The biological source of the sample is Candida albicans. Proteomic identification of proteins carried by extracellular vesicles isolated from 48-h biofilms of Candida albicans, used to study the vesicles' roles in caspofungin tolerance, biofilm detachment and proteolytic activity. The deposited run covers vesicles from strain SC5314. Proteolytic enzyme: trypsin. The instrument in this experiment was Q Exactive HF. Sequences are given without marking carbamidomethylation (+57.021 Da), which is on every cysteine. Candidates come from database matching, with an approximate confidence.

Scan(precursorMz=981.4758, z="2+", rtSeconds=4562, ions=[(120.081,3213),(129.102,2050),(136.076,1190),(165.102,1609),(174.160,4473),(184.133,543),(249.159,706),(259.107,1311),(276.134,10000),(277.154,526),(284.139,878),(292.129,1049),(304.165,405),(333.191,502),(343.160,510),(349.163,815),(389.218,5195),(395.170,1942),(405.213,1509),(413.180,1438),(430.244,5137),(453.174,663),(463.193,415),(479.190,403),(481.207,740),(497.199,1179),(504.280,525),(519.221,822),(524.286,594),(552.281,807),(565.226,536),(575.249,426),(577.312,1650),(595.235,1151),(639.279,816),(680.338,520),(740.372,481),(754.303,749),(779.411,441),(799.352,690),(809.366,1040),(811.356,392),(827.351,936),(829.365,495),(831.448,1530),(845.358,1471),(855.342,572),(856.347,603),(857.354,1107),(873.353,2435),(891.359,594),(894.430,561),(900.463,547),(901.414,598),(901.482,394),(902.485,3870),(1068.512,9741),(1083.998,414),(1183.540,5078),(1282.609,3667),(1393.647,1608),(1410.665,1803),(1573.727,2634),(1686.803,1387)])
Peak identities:
333.19	y2 +WK
430.24	y3 +P
577.31	y4 +F
740.37	y5 +Y
1068.51	y9
1183.54	y10 +D
1282.61	y11 +V
1410.67	y12 +Q
1573.73	y13 +Y
1686.80	y14 +L
276.13	b2 +FQ
389.22	b3 +L
552.28	b4 +Y
680.34	b5 +Q
779.41	b6 +V
894.43	b7 +D
129.10	y1-H2O
1393.65	y12-NH3
259.11	b2-NH3
524.29	a4
249.16	internal-LY-CO
277.15	internal-LY
284.14	internal-PW
292.13	internal-YQ
343.16	internal-QVD
405.21	internal-QLY
504.28	internal-LYQV
639.28	internal-PSGSYF
120.08	Imm-F
136.08	Imm-Y
Best match: FQLYQVDPSGSYFPWK
Reliability: 0.99
Molecular formula: C96H128N20O25
Cleavages seen: 10 of 15